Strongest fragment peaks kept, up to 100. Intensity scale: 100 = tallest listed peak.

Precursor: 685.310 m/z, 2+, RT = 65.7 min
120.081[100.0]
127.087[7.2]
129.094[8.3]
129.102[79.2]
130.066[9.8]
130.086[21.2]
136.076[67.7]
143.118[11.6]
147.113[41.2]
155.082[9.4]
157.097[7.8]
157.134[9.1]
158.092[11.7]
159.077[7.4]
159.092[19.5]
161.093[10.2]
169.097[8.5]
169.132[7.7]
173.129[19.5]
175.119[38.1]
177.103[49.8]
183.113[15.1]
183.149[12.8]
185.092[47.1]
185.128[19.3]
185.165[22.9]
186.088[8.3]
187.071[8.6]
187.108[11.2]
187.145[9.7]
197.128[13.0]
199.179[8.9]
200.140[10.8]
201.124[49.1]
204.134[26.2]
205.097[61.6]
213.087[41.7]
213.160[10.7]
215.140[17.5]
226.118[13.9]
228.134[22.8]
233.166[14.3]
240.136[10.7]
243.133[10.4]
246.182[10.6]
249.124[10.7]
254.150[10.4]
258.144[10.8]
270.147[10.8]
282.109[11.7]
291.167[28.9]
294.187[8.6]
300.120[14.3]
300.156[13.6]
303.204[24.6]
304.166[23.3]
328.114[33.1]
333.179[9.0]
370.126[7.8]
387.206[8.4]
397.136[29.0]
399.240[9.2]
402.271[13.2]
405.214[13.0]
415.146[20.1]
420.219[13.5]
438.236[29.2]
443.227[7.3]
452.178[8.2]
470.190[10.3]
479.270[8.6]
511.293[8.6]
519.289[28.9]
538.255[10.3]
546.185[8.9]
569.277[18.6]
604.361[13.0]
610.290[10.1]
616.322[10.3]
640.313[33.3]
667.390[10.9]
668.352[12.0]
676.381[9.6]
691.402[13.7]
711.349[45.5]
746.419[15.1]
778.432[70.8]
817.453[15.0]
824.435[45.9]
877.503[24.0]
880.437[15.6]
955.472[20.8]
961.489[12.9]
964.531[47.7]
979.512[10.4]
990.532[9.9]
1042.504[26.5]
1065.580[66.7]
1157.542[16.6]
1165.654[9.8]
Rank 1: DPDSMLAAMFSGK (prob. 0.99)
Modifications: none | Theoretical neutral mass: 1368.6054 Da | Intensity explained: 36% | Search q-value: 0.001 | Neutral mass: 1368.605 Da | Stretches of unproven order: D1-P2
Annotation: 120.08 is imm F, 129.10 is y1-H2O, 185.09 is a2, 824.44 is y8, 711.35 is y7, 213.09 is b2, 147.11 is y1, 640.31 is y6, 328.11 is b3, 438.24 is y4, 397.14 is b4-H2O, 291.17 is y3, 1042.50 is y10, 204.13 is y2, 130.09 is y1-NH3, 955.47 is y9, 415.15 is b4, 569.28 is y5, 1157.54 is y11, 300.12 is a3, 187.11 is y2-NH3, 546.19 is b5, 387.21 is int. MLAA

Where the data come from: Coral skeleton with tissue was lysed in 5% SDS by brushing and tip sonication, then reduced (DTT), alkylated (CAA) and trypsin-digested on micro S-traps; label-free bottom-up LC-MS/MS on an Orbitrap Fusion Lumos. The sample: organism: Pseudodiploria clivosa; material: coral nubbin (tissue with skeleton). Digestion protease: trypsin. These spectra were measured on Orbitrap Fusion Lumos.